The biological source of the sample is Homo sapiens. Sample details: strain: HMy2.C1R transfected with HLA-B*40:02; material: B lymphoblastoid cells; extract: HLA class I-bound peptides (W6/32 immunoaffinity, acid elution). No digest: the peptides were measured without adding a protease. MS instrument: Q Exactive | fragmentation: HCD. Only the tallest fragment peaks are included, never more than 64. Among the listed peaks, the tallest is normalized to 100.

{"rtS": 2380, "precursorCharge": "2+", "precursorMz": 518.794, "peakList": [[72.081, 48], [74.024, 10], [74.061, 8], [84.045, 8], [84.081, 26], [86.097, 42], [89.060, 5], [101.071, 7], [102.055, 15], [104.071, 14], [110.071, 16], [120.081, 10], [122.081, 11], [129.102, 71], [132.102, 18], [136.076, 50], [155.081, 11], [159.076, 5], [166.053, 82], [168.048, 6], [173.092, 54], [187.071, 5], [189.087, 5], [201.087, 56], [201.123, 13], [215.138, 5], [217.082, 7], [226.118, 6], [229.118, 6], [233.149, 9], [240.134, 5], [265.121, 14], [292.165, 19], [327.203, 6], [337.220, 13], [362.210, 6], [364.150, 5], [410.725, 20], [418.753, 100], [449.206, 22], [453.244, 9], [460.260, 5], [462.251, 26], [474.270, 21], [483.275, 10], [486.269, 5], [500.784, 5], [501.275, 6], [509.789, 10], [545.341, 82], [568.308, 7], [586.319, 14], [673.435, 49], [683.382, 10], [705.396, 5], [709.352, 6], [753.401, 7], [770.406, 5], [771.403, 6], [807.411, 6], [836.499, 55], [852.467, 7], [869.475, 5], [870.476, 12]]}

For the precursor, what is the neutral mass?
From (m/z − 1.00728) × 2 we get 1035.573 Da.

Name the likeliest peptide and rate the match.
- AEYKGRVTL (0.99)

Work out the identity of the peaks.
- 132.102: y1
- 233.149: y2
- 545.341: y5
- 673.435: y6
- 337.220: y6^2
- 836.499: y7
- 418.753: y7^2
- 483.275: y8^2
- 201.087: b2
- 364.150: b3
- 453.244: b8^2
- 215.138: y2-18
- 474.270: y8-18^2
- 173.092: a2
- 509.789: precursor-18^2
- 201.123: internal VT
- 292.165: internal YK
- 72.081: imm V
- 74.061: imm T
- 84.045: imm E-18
- 84.081: imm K-17
- 86.097: imm L/I
- 102.055: imm E
- 136.076: imm Y
Probable second peptide in the scan: KEQSLPSVM(ox) (2+, m/z 517.76): y1 166.053, y2 265.121, y4 449.206, b5 586.319, b7 770.406, b8 869.475